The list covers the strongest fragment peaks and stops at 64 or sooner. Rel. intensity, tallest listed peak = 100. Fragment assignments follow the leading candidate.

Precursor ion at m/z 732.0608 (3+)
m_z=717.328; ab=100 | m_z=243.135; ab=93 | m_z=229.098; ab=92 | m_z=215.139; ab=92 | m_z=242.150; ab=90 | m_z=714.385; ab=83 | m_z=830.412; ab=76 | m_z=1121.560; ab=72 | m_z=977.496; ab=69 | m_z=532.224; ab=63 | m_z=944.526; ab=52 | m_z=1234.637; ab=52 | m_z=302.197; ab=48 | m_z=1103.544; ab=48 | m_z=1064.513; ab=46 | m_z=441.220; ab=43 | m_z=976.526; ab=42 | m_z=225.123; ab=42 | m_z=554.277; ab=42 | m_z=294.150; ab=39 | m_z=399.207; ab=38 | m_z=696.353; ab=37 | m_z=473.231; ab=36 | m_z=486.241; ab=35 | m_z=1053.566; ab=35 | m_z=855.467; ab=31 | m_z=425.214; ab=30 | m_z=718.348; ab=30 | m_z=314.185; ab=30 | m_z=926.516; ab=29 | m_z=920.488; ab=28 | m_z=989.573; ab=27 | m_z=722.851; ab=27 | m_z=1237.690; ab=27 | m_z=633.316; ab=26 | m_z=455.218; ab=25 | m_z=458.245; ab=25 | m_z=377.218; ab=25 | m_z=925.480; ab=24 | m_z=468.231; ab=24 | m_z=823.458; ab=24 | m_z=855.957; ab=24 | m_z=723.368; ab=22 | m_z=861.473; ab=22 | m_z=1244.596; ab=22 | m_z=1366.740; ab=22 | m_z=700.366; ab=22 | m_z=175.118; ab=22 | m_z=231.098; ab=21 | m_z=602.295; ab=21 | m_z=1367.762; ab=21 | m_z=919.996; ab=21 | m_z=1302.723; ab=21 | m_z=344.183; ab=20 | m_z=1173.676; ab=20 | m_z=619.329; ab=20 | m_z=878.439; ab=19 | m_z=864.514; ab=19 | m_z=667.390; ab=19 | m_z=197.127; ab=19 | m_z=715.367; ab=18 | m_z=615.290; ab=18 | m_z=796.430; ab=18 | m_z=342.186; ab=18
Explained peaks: {"y2": 294.15, "y3": 441.22, "y5": 667.39, "y6": 796.43, "y7": 925.48, "y8": 1053.57, "y10": 1237.69, "y11": 1366.74, "y14^2": 855.47, "y15^2": 920.00, "y16^2": 976.53, "b2": 242.15, "b6": 714.39, "y7-CH4SO": 861.47, "y8-CH4SO": 989.57, "y14-CH4SO^2": 823.46, "y16-CH4SO^2": 944.53, "b2-NH3": 225.12, "b6-H2O": 696.35}
Possible peptides:
  LQLETEIEALKEELLFM[+15.9949]K via the M+1 peak	probable
  LQ[+0.9840]LETEIEALKEELLFM[+15.9949]K	outside chance
PTMs: oxidation on M17
Theoretical neutral mass: 2192.1650 Da
Share of listed intensity explained: 29%
Bonds covered: 12 of 17
Organism: Homo sapiens

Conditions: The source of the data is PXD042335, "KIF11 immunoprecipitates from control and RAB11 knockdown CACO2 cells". Sample origin: Homo sapiens. Sample details: strain: Caco2; material: cell lysate immunoprecipitate. Digestion was done with trypsin. Tandem mass spectra were obtained on Q Exactive HF by means of HCD fragmentation.